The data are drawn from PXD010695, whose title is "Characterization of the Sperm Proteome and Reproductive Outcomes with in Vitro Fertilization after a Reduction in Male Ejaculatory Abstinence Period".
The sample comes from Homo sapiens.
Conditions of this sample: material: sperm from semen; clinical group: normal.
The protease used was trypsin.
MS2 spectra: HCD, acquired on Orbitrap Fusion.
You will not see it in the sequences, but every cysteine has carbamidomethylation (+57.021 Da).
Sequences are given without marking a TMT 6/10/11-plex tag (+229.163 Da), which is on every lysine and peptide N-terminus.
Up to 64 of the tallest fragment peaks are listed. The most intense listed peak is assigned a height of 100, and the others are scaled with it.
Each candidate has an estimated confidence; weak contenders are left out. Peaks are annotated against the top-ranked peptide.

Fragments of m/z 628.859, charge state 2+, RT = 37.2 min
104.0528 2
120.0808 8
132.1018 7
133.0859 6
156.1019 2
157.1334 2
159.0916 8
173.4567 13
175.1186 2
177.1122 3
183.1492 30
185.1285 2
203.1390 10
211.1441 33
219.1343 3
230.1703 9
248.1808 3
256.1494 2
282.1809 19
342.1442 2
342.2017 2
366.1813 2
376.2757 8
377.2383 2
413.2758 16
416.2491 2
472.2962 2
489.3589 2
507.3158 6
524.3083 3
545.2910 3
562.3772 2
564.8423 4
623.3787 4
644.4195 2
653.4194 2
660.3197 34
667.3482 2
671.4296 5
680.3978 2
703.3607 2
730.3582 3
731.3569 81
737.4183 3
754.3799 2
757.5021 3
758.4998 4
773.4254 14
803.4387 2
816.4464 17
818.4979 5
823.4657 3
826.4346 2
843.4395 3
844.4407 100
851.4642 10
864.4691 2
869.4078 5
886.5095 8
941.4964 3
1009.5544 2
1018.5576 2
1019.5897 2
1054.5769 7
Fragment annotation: 132.10: y1 +L; 203.14: y2 +A; 413.28: y4 +PL; 416.25: b1 +W; 545.29: b2 +E; 660.32: b3 +D; 731.36: b4 +A; 844.44: b5 +I; 941.50: b6 +P; 1054.58: b7 +L; 185.13: y2-H2O; 826.43: b5-H2O; 703.36: a4; 816.45: a5; 183.15: int(IP-CO); 211.14: int(IP); 282.18: int(AIP); 159.09: immonium W; 230.17: whole tag
Shortlist:
1. WEDAIPLAL | high, 99%
Modified residues: only the fixed ones | Molecular formula: C57[13C]4H94N11[15N]O16 | Backbone bonds with an ion: 8 of 8 | Source protein: Leukotriene A-4 hydrolase (LTA4H, P09960) | Neutral mass: 1255.703 Da | Stretches of unproven order: none